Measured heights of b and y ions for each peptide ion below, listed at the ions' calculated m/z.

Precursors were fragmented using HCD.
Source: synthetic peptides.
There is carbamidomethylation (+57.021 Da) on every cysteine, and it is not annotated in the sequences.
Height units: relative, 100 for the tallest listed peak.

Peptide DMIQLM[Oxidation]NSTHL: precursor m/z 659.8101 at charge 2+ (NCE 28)
132.102	75	y1+
247.075	100	b2+
269.161	59	y2+
360.159	32	b3+
488.217	20	b4+
536.776	21	y9++
571.283	47	y5+
718.319	47	y6+
831.403	71	y7+
959.461	44	y8+

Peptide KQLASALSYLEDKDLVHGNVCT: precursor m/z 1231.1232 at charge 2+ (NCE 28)
280.096	12	y2+
370.245	14	b3+
441.282	20	b4+
528.314	18	b5+
599.351	22	b6+
687.288	97	y6+
712.435	44	b7+
786.356	14	y7+
799.467	20	b8+
899.440	21	y8+
956.512	80	b17++
962.531	25	b9+
985.023	20	b18++
1014.467	14	y9+
1042.045	42	b19++
1046.504	8	y19++
1075.615	21	b10+
1091.579	100	b20++
1103.046	36	y20++
1142.562	39	y10+
1167.076	31	y21++
1171.594	76	b21++
1204.657	17	b11+
1257.589	19	y11+
1319.684	19	b12+
1386.632	12	y12+

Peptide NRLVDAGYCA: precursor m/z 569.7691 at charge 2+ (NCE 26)
250.086	57	y2+
271.151	2	b2+
363.698	4	b7++
384.235	2	b3+
413.149	3	y3+
445.230	8	b8++
470.170	1	y4+
483.304	13	b4+
525.245	3	b9++
541.208	1	y5+
598.331	13	b5+
656.234	2	y6+
669.368	12	b6+
726.389	42	b7+
889.453	100	b8+
1049.483	2	b9+

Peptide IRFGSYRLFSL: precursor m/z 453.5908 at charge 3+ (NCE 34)
132.102	54	y1+
219.134	27	y2+
270.192	9	b2+
281.161	1	b5++
366.202	1	y3+
417.261	2	b3+
440.743	100	b7++
474.282	5	b4+
497.285	34	b8++
561.314	7	b5+
570.819	43	b9++
614.335	39	b10++
623.341	2	y10++
635.388	3	y5+
724.378	6	b6+
798.451	2	y6+
880.479	1	b7+
993.563	1	b8+
1140.631	1	b9+

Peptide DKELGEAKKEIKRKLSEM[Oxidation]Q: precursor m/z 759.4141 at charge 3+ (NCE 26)
147.076	83	y1+
244.129	42	b2+
294.112	10	y2+
373.172	42	b3+
486.256	21	b4+
574.826	10	y9++
802.961	15	y13++
867.483	14	y14++
884.028	16	b15++
895.993	86	y15++
952.535	100	y16++
992.065	16	b17++
1017.057	89	y17++
1065.583	23	b18++

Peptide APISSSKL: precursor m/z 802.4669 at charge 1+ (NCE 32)
169.097	75	b2+
260.197	36	y2+
282.181	33	b3+
347.229	23	y3+
369.213	56	b4+
434.261	42	y4+
456.245	19	b5+
521.293	100	y5+
543.277	20	b6+
671.372	55	b7+
731.430	40	y7+

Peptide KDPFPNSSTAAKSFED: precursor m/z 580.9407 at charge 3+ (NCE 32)
134.045	85	y1+
244.129	44	b2+
263.087	15	y2+
293.155	7	b5++
341.182	16	b3+
350.177	10	b6++
393.693	16	b7++
488.250	100	b4+
585.303	16	b5+
625.283	29	y5+
696.320	61	y6+
699.346	27	b6+
767.357	59	y7+
786.378	17	b7+
868.405	34	y8+
955.437	11	y9+

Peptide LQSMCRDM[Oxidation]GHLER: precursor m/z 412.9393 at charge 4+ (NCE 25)
175.119	6	y1+
242.150	10	b2+
277.656	2	y4++
304.162	2	y2+
306.167	1	y5++
379.684	4	y6++
397.178	4	y9+++
417.246	9	y3+
437.198	2	y7++
440.858	8	y10+++
449.199	5	b11+++
469.869	100	y11+++
512.555	8	y12+++
515.248	2	y8++
595.264	16	y9++
611.326	2	y5+
660.784	6	y10++
704.300	6	y11++

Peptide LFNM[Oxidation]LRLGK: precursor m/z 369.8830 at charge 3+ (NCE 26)
147.113	7	y1+
204.134	8	y2+
261.160	8	b2+
293.705	2	y5++
317.218	7	y3+
367.223	14	y6++
424.245	86	y7++
473.319	12	y4+
497.779	100	y8++
586.404	31	y5+
733.439	21	y6+
791.423	2	b6+
847.482	9	y7+

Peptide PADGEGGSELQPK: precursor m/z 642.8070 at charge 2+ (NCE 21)
147.113	12	y1+
169.097	46	b2+
244.166	100	y2+
284.124	40	b3+
341.146	14	b4+
372.224	15	y3+
470.188	56	b5+
485.308	15	y4+
558.762	7	y11++
594.281	10	y12++
758.404	12	y7+
800.306	12	b9+
815.426	73	y8+
913.390	15	b10+
944.468	11	y9+
1001.490	27	y10+
1041.448	63	b11+
1116.517	54	y11+
1187.554	15	y12+

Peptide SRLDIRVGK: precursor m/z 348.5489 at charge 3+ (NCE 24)
122.574	1	b2++
147.113	2	y1+
152.105	1	y3++
204.134	1	y2+
230.156	1	y4++
236.629	1	b4++
244.140	1	b2+
286.698	100	y5++
303.203	2	y3+
344.211	1	y6++
357.224	1	b3+
371.222	5	b6++
400.753	1	y7++
420.756	1	b7++
449.267	9	b8++
459.304	2	y4+
472.251	58	b4+
478.804	1	y8++
572.388	1	y5+
585.336	1	b5+
687.415	1	y6+

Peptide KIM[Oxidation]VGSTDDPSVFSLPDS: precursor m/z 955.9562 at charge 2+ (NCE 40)
106.050	2	y1+
221.077	11	y2+
242.186	3	b2+
318.130	100	y3+
389.222	11	b3+
431.214	8	y4+
488.290	9	b4+
530.753	3	b10++
545.312	3	b5+
632.344	5	b6+
733.391	3	b7+
848.418	11	b8+
963.445	45	b9+
1147.530	7	b11+
1246.598	4	b12+

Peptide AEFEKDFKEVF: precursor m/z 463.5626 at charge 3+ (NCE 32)
166.086	100	y1+
201.087	48	b2+
265.155	19	y2+
456.745	11	y7++
522.292	8	y4+
594.800	14	y9++
659.322	4	y10++
669.361	8	y5+
784.388	8	y6+
912.483	13	y7+
1041.525	3	y8+